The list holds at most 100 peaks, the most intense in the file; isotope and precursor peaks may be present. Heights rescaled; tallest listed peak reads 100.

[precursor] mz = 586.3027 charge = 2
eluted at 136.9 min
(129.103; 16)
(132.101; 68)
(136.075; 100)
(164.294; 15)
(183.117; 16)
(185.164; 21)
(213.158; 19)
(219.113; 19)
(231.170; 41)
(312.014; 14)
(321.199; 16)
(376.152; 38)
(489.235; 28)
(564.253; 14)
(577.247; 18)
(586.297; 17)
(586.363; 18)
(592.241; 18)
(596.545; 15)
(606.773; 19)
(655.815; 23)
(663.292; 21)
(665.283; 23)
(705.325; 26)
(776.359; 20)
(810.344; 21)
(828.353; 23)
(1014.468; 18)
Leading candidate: FASFPDYLVI
Estimated probability: 99%
Other candidates: n/a
Modified residues: none
Molecular formula: C59H82N10O15
Error: -4.5 ppm
Explained intensity: 54%
Backbone bonds with an ion: 5 of 9
Neutral mass: 1170.591 Da
Labelled peaks: Y immonium (136.075), y1 (132.101), y2 (231.170), internal-PDY (376.152), internal-PDYL (489.235), b6 (665.283), b7 (828.353), b7-H2O (810.344), b2 (219.113), y2-H2O (213.158)

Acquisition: Sample: Cricetulus griseus. Experimental condition: strain: CHO-K1 (monoclonal antibody producing); material: cells; medium: SFM-II; treatment: temperature shift to 31 °C. The protease used was trypsin. These are HCD spectra acquired on Orbitrap Eclipse.